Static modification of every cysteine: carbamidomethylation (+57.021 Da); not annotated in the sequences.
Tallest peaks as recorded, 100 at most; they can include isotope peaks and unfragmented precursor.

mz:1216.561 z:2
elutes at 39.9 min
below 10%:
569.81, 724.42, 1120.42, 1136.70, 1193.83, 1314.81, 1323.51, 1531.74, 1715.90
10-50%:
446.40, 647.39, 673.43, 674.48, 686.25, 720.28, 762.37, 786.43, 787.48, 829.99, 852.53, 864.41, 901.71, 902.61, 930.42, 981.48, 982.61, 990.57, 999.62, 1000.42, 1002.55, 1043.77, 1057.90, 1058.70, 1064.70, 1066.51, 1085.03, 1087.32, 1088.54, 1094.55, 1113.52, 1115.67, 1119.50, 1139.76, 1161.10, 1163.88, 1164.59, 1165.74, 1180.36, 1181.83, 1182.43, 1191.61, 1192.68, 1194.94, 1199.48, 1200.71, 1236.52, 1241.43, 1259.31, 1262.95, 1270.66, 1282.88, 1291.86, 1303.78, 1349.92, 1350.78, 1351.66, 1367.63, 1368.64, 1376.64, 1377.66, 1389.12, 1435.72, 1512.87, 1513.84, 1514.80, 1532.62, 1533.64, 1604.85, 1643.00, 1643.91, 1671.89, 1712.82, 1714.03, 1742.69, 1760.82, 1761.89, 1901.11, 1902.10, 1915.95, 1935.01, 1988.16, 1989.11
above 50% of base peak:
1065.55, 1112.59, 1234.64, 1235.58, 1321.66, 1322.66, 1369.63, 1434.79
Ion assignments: 446.40 (y(4)) | 673.43 (y(6)) | 786.43 (y(7)) | 901.71 (y(8)) | 1064.70 (y(9)) | 1163.88 (y(10)) | 1234.64 (y(11)) | 1349.92 (y(12)) | 1512.87 (y(13)) | 1712.82 (y(15)) | 720.28 (b(7)) | 1368.64 (b(13)) | 1531.74 (b(14)) | 1065.55 (b(10)-H2O) | 1066.51 (b(10)-H2O isotope)
Assignment: AFEADADAEYDAVYDINLADIK - 90%
PTMs: none
Formula: C108H158N24O40
Matched intensity: 20%
Bonds covered: 10 of 21
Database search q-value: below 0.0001
Measured neutral mass: 2431.107 Da
Order taken from the database: A1-D7, A8-E9, N17-L18, A19-K22

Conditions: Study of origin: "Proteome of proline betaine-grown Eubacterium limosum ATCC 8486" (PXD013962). Sample source (organism): Eubacterium limosum. The sample: strain: ATCC 8486; material: cells; medium: defined medium with 50 mM proline betaine; treatment: growth substrate proline betaine. Digestion was done with trypsin. Data were collected on Orbitrap Fusion. Fragment tolerance: 0.5 m/z.